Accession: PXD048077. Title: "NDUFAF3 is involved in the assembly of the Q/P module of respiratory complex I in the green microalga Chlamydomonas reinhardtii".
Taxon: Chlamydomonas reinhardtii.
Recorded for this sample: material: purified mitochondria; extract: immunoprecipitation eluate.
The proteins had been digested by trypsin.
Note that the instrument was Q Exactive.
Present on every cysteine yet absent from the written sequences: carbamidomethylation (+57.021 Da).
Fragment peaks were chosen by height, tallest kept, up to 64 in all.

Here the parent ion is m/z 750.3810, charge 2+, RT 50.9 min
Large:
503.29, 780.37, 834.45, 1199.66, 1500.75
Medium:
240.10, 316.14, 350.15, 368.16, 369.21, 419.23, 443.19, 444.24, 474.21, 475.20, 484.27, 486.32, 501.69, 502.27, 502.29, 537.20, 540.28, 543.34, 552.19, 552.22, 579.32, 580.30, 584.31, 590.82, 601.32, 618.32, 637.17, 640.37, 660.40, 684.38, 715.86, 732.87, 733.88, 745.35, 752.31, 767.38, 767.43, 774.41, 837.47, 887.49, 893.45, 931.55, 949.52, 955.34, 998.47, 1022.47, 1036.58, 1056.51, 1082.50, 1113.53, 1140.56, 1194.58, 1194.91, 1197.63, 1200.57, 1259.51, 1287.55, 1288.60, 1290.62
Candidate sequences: {"LVSSGYIYDPVMR": "99%"}
Molecular formula: C68H106N16O20S; Precursor mass error: -1.0 ppm; Bond coverage: 7 of 12; Protein match: Flagellar radial spoke protein 3 (RSP3, P12759); Residues: 260-272; Precursor neutral mass: 1498.747 Da
Peak labels: 780.37 = y6, 1056.51 = y8, 444.24 = b5, 1113.53 = y9, 502.29 = y4, 893.45 = y7, 998.47 = b9, 369.21 = b4-H2O, 484.27 = y4-H2O, 1194.58 = b11, 1200.57 = y10